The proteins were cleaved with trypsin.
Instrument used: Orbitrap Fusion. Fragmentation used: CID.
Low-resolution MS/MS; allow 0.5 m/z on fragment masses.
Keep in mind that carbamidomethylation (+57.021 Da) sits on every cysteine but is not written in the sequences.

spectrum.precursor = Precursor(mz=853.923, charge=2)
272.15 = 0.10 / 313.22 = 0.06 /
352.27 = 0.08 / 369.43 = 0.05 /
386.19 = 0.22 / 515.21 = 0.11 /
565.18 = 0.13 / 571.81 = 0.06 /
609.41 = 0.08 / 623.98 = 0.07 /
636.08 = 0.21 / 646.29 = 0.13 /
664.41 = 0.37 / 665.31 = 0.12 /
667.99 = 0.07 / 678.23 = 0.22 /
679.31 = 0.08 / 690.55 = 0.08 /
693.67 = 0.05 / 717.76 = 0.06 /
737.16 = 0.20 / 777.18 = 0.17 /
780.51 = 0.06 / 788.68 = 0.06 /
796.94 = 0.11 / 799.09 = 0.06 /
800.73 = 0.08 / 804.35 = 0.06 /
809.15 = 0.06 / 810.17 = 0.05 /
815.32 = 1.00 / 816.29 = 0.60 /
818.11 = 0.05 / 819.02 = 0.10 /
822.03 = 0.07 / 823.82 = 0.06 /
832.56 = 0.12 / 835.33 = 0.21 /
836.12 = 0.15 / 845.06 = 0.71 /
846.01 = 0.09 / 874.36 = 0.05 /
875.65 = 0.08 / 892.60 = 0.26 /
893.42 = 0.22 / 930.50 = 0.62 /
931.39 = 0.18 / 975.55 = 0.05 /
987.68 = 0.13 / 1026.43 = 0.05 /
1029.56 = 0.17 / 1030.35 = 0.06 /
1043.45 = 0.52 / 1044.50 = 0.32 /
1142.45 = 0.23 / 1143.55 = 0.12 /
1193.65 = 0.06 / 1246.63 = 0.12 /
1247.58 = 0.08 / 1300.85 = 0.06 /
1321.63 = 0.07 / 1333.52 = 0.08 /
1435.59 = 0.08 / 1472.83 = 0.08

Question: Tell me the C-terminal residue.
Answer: The residue is arginine (R).

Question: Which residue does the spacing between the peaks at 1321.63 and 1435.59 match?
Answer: The gap comes to 113.96. The residue that fits is asparagine (N), residue mass 114.04.

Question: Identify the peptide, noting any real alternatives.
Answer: AYSDKVIDHYENPR [0.99]

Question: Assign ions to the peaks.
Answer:
272.15 → y2
386.19 → y3
515.21 → y4
565.18 → b5
571.81 → y9^2
636.08 → y10^2
646.29 → b6-H2O
664.41 → b6
665.31 → b6 isotope
678.23 → y5
679.31 → y5 isotope
737.16 → y12^2
777.18 → b7
815.32 → y6
816.29 → y6 isotope
845.06 → p-H2O^2
874.36 → b8-H2O
892.60 → b8
930.50 → y7
931.39 → y7 isotope
1026.43 → y8-NH3
1029.56 → b9
1043.45 → y8
1044.50 → y8 isotope
1142.45 → y9
1143.55 → y9 isotope
1321.63 → b11
1435.59 → b12
1472.83 → y12

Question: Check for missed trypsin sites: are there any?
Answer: 1 missed: after K5.

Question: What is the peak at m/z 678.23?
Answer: Identity of m/z 678.23: y5 - the last 5 residues (YENPR), charge 1+.

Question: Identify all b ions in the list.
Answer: b5, b6, b7, b8, b9, b11 and b12.

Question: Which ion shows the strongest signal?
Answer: m/z: 815.32 | Ion: y6 | Description: the last 6 residues (HYENPR), charge 1+